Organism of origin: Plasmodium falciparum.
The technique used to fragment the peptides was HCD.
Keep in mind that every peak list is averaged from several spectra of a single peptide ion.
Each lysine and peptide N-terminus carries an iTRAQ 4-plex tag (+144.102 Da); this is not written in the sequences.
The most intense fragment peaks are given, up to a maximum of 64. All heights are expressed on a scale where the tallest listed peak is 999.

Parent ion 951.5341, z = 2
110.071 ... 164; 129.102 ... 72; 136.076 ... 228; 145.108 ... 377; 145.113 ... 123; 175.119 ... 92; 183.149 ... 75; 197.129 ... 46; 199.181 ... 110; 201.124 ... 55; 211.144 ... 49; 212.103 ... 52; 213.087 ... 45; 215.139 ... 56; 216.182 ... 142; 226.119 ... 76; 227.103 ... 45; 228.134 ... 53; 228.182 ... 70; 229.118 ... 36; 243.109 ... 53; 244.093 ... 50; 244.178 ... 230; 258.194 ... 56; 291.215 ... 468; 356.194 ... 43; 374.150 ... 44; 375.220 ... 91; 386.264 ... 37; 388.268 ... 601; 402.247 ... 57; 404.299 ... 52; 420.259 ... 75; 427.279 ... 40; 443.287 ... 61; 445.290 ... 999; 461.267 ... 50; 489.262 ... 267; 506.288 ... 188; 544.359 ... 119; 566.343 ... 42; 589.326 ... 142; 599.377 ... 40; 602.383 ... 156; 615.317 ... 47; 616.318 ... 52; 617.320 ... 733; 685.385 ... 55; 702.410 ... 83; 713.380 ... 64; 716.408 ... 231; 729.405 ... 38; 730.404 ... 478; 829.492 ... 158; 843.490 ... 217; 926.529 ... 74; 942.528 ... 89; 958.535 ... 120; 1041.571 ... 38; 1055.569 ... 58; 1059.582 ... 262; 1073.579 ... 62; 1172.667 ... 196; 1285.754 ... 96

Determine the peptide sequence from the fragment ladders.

Precursor m/z 951.5341, charge 2+, neutral mass 1901.054 Da.

Start at 19.018 (water plus a proton) and follow the y series from the C-terminus:
y1 291.215: +272.197 = K(+144.10)
y2 388.268: +97.053 = P
y3 445.290: +57.022 = G
y4 544.359: +99.069 = V
y6 716.408: +172.049 = perhaps D + G (order unknown)
y7 829.492: +113.084 = L/I
y8 958.535: +129.043 = E
y9 1059.582: +101.047 = T
y10 1172.667: +113.085 = L/I
y11 1285.754: +113.087 = L/I
What remains between the final y ion and the whole peptide (MH+)? 616.31 = a gap, not read here

Series: b; read from: N-terminus; start: a proton (1.007):
b1 244.178: +243.171 = V with the terminal +144.10
b2 375.220: +131.042 = M
b3 489.262: +114.042 = N
b4 617.320: +128.058 = Q
b5 730.404: +113.084 = L/I
b6 843.490: +113.086 = L/I
b8 1073.579: +230.089 = perhaps E + T, or M + V (order unknown)

What the steps support is VMNQLLTEL<172.049>VGPK; they leave the rest open. L = Leu or Ile.

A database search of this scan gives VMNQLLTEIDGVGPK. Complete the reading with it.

The gap of 172.049 is DG, calculated 172.048.
Total: 1901.054 Da calculated, 1901.054 Da from the precursor.

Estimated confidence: confident
Peak assignments:
m/z 291.215: y1
m/z 388.268: y2
m/z 445.290: y3
m/z 544.359: y4
m/z 716.408: y6
m/z 829.492: y7
m/z 958.535: y8
m/z 1059.582: y9
m/z 1172.667: y10
m/z 1285.754: y11
m/z 244.178: b1
m/z 375.220: b2
m/z 489.262: b3
m/z 617.320: b4
m/z 730.404: b5
m/z 843.490: b6
m/z 1073.579: b8
m/z 427.279: y3-H2O
m/z 1041.571: y9-H2O
m/z 713.380: b5-NH3
m/z 926.529: b7-H2O
m/z 1055.569: b8-H2O
m/z 216.182: a1
m/z 461.267: a3
m/z 589.326: a4
m/z 702.410: a5
m/z 942.528: p-H2O 2+
m/z 197.129: LT-H2O internal
m/z 201.124: ID-CO internal
m/z 215.139: LT internal
m/z 229.118: ID internal
m/z 243.109: NQ internal
m/z 356.194: NQL internal
m/z 374.150: MNQ internal
m/z 145.108: tag ion